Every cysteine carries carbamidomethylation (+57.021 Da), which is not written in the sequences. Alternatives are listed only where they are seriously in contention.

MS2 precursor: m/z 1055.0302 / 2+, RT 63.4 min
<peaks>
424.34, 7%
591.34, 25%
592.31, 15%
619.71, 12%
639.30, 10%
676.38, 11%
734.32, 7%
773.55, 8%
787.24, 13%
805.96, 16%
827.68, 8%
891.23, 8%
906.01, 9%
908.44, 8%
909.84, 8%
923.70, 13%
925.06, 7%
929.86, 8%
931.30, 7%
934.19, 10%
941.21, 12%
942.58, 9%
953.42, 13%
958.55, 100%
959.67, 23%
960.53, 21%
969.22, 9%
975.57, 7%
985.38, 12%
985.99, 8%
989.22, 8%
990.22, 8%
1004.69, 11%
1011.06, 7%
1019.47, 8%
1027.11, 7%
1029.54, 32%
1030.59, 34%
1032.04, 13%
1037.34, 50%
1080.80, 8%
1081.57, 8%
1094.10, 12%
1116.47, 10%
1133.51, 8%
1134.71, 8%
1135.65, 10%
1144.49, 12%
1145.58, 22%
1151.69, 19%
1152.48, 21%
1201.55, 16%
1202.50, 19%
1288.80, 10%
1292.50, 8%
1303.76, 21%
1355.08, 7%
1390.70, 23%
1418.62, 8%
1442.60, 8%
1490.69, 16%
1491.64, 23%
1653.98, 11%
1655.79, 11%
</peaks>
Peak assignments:
591.34: y5
958.55: y9
1029.54: y10 +A
1144.49: y11 +D
1201.55: y12 +G
1490.69: y15 +TST
827.68: y16^2+ +Y
941.21: y18^2+ +NL
908.44: b8
1133.51: b11-18
959.67: y9 iso1
Peptide matches:
1. LDNLYTSTGDAPGNVTMLAR: high
Chemical formula: C89H145N25O32S; Theoretical neutral mass: 2108.0208 Da; Mass error: +11.9 ppm; Explained intensity: 28%; Backbone bonds with an ion: 8 of 19; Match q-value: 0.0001; Residues whose order the peaks leave open: L1-D2, N3-L4, T6-T8, P12-V15, T16-R20

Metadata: Sample details: organism: Azotobacter chroococcum; strain: NCIMB 8003; material: cells. Proteolysis: trypsin. Measured on Orbitrap Fusion (CID). Fragments were measured at unit resolution, so match them within 0.5 m/z.